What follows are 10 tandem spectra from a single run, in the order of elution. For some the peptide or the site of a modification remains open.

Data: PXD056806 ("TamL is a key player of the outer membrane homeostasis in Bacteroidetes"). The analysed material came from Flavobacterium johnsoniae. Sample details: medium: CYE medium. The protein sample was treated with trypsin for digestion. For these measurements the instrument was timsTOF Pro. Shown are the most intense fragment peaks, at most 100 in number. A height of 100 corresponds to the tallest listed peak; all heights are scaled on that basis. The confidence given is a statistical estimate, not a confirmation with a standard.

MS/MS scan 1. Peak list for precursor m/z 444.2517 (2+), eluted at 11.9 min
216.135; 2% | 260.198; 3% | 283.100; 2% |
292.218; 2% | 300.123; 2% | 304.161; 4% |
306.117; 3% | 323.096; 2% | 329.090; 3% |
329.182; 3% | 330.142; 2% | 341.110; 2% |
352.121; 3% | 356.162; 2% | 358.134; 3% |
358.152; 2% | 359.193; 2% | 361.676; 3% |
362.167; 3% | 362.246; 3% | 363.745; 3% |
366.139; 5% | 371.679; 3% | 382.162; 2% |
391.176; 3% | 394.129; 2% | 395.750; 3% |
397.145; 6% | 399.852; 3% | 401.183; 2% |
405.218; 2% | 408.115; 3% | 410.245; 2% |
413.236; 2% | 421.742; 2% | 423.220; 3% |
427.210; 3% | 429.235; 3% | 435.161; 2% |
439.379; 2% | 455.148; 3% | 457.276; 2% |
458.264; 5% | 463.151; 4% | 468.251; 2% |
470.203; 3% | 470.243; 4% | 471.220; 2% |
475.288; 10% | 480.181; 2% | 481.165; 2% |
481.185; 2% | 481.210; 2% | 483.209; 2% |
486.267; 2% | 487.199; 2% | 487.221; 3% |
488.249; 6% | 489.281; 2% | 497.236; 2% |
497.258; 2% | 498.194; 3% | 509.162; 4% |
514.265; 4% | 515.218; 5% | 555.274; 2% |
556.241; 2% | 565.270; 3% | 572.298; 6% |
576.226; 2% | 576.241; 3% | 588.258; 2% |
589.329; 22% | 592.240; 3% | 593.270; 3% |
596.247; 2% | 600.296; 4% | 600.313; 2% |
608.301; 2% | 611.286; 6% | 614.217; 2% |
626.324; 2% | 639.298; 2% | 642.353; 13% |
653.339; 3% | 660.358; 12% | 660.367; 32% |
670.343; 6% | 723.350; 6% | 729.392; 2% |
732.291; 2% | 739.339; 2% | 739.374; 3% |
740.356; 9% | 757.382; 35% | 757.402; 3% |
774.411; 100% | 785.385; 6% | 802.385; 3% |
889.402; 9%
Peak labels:
y2 +LK 260.20
y4 +NT 475.29
y5 +N 589.33
y6 +A 660.37
y7 +N 774.41
y4-H2O 457.28
y4-NH3 458.26
y5-NH3 572.30
y6-H2O 642.35
y7-NH3 757.38
internal NTL 329.18
internal NNT 330.14
Call: INANNTLK
Confidence: strong, 90%
Molecular formula: C37H66N12O13
Taxon: Flavobacterium johnsoniae
Precursor neutral mass: 886.489 Da

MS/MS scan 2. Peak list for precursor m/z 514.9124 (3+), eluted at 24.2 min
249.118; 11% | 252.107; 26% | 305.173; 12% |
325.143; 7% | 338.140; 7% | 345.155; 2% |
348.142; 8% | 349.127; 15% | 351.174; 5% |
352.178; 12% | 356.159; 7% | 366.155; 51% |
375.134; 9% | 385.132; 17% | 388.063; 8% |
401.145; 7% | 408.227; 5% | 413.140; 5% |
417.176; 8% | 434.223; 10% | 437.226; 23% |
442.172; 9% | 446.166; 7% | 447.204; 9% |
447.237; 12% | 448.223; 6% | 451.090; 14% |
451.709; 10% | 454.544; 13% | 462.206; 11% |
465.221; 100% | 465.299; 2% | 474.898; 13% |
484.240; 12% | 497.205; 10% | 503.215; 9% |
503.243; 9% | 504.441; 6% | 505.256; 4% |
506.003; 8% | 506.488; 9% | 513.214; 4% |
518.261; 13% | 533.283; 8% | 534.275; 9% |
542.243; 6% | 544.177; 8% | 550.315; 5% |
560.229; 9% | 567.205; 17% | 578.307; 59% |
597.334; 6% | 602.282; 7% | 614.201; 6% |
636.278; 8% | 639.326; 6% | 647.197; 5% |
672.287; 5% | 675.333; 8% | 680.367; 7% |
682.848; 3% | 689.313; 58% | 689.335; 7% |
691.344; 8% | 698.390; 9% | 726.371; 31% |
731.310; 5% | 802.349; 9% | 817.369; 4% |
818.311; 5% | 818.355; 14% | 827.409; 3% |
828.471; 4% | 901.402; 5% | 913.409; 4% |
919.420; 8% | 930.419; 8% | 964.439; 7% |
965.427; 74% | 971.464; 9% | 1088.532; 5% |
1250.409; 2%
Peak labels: no assignments
Call: no peptide assigned
Precursor neutral mass: 1541.715 Da

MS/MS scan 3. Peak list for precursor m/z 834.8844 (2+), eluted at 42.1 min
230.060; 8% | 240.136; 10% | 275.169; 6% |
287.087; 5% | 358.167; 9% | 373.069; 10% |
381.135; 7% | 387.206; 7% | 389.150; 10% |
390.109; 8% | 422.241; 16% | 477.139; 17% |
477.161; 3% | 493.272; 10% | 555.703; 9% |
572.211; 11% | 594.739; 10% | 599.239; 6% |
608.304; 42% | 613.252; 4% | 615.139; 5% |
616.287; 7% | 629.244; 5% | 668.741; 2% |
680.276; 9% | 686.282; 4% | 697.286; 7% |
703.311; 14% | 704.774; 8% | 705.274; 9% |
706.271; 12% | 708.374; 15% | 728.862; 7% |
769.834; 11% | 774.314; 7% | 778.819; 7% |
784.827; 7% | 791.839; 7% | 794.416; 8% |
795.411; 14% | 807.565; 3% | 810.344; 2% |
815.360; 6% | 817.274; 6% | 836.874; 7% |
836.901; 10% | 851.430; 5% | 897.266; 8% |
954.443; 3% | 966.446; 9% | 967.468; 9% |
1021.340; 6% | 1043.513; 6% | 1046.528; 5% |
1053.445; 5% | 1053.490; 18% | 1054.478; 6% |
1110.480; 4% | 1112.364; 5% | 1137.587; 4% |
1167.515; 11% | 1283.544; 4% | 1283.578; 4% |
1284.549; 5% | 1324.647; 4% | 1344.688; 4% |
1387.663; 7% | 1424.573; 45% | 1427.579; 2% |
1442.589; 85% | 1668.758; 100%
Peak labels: no assignments
Call: no reliable match
Precursor neutral mass: 1667.754 Da

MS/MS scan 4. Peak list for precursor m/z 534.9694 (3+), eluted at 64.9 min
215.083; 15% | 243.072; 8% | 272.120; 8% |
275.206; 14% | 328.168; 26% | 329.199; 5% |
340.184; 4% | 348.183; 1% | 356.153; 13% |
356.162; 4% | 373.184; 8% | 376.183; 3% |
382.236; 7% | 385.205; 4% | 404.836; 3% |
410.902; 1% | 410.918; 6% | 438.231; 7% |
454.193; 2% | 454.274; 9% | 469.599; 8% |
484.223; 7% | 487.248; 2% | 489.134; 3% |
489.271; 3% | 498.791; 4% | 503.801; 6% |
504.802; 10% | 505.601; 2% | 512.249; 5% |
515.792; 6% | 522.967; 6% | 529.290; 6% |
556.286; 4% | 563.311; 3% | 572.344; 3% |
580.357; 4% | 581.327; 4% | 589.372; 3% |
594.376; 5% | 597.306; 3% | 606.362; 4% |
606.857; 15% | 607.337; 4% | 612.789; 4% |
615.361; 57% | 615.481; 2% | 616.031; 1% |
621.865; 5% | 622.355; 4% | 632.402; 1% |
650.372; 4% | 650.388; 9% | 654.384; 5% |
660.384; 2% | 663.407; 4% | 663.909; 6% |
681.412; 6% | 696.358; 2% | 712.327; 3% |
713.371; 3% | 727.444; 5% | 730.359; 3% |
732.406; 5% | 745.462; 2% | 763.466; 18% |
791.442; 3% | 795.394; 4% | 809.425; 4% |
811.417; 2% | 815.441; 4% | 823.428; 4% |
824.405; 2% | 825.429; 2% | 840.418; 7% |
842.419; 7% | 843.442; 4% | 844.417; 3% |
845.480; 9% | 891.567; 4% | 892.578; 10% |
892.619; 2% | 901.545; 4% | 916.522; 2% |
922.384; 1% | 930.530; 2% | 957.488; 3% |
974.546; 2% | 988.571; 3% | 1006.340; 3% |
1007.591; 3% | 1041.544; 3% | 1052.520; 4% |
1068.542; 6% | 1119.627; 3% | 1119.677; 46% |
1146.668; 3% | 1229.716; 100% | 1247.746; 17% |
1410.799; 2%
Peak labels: no assignments
Call: no confident match
Precursor neutral mass: 1601.886 Da

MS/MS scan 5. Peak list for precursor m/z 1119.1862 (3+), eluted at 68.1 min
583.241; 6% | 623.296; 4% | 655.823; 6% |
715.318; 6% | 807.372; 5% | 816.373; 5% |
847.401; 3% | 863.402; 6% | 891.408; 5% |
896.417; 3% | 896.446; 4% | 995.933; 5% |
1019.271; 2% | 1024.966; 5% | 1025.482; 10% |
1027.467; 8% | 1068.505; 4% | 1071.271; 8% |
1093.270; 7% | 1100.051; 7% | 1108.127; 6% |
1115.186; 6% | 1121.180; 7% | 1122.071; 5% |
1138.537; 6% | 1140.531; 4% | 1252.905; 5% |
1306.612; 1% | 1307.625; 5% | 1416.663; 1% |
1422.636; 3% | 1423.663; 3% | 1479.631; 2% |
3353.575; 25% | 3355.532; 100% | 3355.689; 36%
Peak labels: no assignments
Call: unassigned
Precursor neutral mass: 3354.537 Da

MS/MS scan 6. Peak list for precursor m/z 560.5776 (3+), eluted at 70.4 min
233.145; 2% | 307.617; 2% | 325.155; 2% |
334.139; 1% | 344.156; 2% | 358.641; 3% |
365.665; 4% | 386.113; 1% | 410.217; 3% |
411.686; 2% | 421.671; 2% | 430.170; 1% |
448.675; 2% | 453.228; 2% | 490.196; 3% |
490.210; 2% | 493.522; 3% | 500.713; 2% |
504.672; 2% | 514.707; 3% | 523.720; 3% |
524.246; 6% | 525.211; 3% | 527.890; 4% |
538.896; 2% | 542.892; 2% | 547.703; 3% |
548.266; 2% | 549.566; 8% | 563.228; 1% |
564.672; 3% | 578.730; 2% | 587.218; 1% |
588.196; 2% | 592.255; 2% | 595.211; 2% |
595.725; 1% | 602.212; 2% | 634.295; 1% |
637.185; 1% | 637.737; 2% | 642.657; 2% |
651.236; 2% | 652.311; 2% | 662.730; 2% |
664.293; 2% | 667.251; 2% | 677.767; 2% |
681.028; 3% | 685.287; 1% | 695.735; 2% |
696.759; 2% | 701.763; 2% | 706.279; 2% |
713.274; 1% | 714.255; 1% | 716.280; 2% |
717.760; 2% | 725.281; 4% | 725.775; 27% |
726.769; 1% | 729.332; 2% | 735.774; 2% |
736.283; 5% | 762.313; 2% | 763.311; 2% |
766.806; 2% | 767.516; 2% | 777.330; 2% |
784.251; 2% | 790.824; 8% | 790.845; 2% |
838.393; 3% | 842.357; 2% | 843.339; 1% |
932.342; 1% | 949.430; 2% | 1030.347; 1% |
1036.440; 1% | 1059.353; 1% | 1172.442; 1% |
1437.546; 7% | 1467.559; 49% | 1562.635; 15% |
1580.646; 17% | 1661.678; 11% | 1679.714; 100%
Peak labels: no assignments
Call: unidentified
Precursor neutral mass: 1678.711 Da

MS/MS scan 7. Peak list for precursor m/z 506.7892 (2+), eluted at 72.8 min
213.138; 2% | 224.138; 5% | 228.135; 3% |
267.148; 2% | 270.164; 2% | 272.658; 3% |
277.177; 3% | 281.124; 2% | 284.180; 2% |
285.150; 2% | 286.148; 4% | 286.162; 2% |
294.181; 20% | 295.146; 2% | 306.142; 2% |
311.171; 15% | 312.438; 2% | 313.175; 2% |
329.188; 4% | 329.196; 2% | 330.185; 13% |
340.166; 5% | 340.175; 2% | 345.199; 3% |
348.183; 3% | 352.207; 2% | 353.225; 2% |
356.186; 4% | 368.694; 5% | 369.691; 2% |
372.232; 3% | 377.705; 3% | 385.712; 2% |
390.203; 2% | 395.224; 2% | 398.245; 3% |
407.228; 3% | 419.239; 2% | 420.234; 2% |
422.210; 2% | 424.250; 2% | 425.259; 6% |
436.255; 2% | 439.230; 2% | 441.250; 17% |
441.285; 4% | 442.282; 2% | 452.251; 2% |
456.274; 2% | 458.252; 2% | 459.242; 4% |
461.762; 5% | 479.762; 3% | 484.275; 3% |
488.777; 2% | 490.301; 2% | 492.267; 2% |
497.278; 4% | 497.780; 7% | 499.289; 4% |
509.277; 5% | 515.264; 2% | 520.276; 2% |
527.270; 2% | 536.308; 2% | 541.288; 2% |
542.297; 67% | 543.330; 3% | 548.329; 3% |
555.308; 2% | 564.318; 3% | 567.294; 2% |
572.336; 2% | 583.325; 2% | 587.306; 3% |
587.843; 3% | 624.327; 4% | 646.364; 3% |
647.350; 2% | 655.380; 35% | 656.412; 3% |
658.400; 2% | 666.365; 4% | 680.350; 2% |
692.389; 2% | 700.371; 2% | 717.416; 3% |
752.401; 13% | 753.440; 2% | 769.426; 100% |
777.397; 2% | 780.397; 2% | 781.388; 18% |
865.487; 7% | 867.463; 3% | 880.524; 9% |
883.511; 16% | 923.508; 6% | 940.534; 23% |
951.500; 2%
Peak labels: no assignments
Call: no reliable match
Precursor neutral mass: 1011.564 Da

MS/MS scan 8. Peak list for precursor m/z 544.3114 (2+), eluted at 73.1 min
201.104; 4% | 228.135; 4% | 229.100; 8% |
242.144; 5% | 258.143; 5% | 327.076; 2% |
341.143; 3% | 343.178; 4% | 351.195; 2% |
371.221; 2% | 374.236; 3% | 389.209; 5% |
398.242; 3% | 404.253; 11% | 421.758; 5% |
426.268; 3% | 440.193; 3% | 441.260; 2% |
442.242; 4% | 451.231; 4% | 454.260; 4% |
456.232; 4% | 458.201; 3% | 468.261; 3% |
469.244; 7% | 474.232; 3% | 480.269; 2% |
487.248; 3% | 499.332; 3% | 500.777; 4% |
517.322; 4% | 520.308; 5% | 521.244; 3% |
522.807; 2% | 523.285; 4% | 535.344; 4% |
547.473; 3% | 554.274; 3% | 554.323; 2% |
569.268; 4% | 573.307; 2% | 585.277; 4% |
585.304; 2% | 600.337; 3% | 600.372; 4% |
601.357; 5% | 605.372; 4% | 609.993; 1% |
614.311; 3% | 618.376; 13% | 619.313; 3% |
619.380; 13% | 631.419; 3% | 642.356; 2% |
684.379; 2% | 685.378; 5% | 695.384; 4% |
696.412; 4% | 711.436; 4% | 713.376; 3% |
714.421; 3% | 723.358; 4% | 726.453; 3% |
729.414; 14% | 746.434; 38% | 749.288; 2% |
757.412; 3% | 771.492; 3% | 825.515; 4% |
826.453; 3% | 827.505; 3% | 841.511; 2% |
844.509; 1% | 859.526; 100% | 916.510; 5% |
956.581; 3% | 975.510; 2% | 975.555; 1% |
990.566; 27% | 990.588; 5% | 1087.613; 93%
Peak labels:
y6 746.43
y7 +L 859.53
y8 +P 956.58
b2 +MP 229.10
b5 +LKD 585.30
y5-H2O 600.34
y6-NH3 729.41
y7-H2O 841.51
y7-NH3++ 421.76
a2 201.10
precursor 1087.61
Call: MPLKDEKVK
Confidence: weak, 40%
Precursor neutral mass: 1086.608 Da

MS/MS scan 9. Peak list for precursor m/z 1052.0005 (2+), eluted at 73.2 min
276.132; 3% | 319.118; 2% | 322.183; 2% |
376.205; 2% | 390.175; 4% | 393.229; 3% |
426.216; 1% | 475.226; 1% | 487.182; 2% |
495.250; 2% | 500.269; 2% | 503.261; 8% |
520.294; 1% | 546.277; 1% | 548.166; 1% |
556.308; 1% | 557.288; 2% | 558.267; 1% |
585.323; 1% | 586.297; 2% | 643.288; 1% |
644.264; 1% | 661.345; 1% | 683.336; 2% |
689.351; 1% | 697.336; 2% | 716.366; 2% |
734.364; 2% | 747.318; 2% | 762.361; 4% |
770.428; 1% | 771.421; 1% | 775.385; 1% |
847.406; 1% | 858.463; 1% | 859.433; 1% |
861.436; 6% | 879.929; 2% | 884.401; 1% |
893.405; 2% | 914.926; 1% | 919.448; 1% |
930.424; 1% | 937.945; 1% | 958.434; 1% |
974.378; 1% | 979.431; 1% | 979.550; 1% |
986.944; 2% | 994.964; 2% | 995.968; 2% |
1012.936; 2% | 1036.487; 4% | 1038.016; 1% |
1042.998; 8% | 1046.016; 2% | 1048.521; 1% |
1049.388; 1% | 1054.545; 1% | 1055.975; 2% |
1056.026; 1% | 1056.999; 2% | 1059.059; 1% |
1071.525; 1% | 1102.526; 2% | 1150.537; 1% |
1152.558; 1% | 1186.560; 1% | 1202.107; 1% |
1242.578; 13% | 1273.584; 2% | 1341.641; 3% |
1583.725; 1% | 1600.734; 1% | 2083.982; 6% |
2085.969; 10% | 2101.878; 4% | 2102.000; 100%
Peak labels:
y2 +FR 322.18
y3 +A 393.23
y11 1242.58
y12 +V 1341.64
y14 +C[Carbamidomethyl]V 1600.73
b2 +FQ 276.13
b3 +N 390.18
b4 +I 503.26
b6 +C[Carbamidomethyl]V 762.36
b7 +V 861.44
y3-NH3 376.21
y14-NH3 1583.73
a6 734.36
precursor-H2O++ 1043.00
Call: FQNIC[Carbamidomethyl]VVGDDAQSIYAFR
Confidence: strong, 90%
Molecular formula: C93H139N25O29S
Precursor neutral mass: 2101.986 Da

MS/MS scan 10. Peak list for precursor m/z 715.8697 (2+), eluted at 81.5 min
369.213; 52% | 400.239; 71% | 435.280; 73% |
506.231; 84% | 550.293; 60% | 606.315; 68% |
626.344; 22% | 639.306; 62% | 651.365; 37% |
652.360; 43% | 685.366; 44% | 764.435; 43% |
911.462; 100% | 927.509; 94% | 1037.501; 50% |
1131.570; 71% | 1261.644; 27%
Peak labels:
y10 1131.57
b6 626.34
Call: DAIVVQVPDFGDR
Confidence: weak, 40%
Precursor neutral mass: 1429.725 Da